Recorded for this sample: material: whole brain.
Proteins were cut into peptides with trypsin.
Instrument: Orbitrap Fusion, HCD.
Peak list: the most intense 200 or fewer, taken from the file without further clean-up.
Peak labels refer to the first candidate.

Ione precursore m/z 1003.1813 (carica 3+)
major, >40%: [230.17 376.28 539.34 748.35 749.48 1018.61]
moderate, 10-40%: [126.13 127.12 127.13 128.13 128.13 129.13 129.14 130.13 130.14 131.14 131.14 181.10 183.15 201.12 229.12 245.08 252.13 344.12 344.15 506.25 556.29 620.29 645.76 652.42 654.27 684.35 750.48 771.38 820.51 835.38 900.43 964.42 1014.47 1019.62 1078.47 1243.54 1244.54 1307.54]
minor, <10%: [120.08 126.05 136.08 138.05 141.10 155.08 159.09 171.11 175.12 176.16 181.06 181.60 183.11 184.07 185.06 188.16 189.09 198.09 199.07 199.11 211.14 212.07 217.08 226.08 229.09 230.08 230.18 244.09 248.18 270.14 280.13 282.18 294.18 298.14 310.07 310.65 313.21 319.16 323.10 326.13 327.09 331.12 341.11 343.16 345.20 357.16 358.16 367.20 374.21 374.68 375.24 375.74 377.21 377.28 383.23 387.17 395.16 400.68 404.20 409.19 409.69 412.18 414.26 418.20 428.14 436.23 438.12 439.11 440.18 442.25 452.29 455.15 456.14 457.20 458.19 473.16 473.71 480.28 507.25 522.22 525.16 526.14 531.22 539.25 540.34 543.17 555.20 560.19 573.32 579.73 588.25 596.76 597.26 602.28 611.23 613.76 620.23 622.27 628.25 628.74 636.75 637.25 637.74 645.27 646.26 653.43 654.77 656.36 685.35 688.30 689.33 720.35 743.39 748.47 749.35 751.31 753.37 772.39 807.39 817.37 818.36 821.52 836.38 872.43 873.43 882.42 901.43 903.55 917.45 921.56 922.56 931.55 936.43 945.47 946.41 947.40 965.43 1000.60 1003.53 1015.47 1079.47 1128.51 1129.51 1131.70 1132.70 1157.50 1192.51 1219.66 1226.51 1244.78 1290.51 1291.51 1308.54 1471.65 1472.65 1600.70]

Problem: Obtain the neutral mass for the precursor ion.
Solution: The expression (m/z − 1.00728) × 3 evaluates to 3006.522 Da.

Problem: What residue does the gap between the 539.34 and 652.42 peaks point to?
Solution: The match is leucine or isoleucine (L/I): gap 113.08, residue mass 113.08.

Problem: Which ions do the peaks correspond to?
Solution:
  126.13 tag reporter
  127.12 tag reporter
  127.13 tag reporter
  128.13 tag reporter
  128.13 tag reporter
  129.13 tag reporter
  129.14 tag reporter
  130.13 tag reporter
  130.14 tag reporter
  131.14 tag reporter
  131.14 tag reporter
  136.08 imm(Y)
  171.11 internal-PT-CO
  181.10 internal-PT-H2O
  183.15 internal-IP-CO
  189.09 internal-SE-CO
  199.07 internal-SE-H2O
  199.11 internal-PT
  201.12 internal-DI-CO
  211.14 internal-IP
  217.08 internal-SE
  226.08 internal-EN-H2O
  229.09 internal-NN
  229.12 internal-DI
  230.08 internal-ND
  230.17 intact tag
  244.09 internal-EN
  245.08 internal-DE
  252.13 internal-PTA-H2O
  270.14 internal-PTA
  282.18 internal-APL
  331.12 internal-SEN
  343.16 internal-NDI
  344.12 internal-NND
  344.15 internal-DID
  358.16 internal-IDE
  367.20 internal-PTAP
  374.21 internal-PLY
  375.24 y4(2+)
  375.74 y4(2+) M+1
  376.28 y1
  377.21 b1
  377.28 y1 M+1
  383.23 internal-IPTA
  442.25 b2-CH4SO
  457.20 internal-NNDI
  458.19 internal-NDID
  473.16 internal-ENND
  480.28 internal-PTAPL
  506.25 b2
  507.25 b2 M+1
  539.34 y2
  540.34 y2 M+1
  556.29 b3-CH4SO
  602.28 b3-H2O
  620.29 b3
  652.42 y3
  653.43 y3 M+1
  684.35 b4-CH4SO
  685.35 b4-CH4SO M+1
  720.35 a4
  748.35 b4
  749.35 b4 M+1
  749.48 y4
  750.48 y4 M+1
  771.38 b5-CH4SO
  772.39 b5-CH4SO M+1
  807.39 a5
  817.37 b5-H2O
  818.36 b5-NH3
  820.51 y5
  821.52 y5 M+1
  835.38 b5
  836.38 b5 M+1
  900.43 b6-CH4SO
  901.43 b6-CH4SO M+1
  903.55 y6-H2O
  921.56 y6
  922.56 y6 M+1
  936.43 a6
  946.41 b6-H2O
  947.40 b6-NH3
  964.42 b6
  965.43 b6 M+1
  1000.60 y7-H2O
  1014.47 b7-CH4SO
  1015.47 b7-CH4SO M+1
  1018.61 y7
  1019.62 y7 M+1
  1078.47 b7
  1079.47 b7 M+1
  1128.51 b8-CH4SO
  1129.51 b8-CH4SO M+1
  1131.70 y8
  1132.70 y8 M+1
  1192.51 b8
  1243.54 b9-CH4SO
  1244.54 b9-CH4SO M+1
  1244.78 y9
  1290.51 b9-NH3
  1291.51 b9-NH3 M+1
  1307.54 b9
  1308.54 b9 M+1
  1471.65 b11-CH4SO
  1472.65 b11-CH4SO M+1
  1600.70 b12-CH4SO

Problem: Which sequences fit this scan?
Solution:
1. (+229.16)-M(+15.99)ENQSENNDIDEVIIPTAPLYK(+229.16), 99%

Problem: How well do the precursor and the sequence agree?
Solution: The expected m/z is 1003.1827, making the error -1.4 ppm.

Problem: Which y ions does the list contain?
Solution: y1, y2, y3, y4, y5, y6, y7, y8 and y9.

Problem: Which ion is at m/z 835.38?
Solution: The peak at m/z 835.38 is the ion b5, which here means the first 5 residues (MENQS), charge 1+.

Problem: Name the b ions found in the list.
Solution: b1, b2, b3, b4, b5, b6, b7, b8 and b9.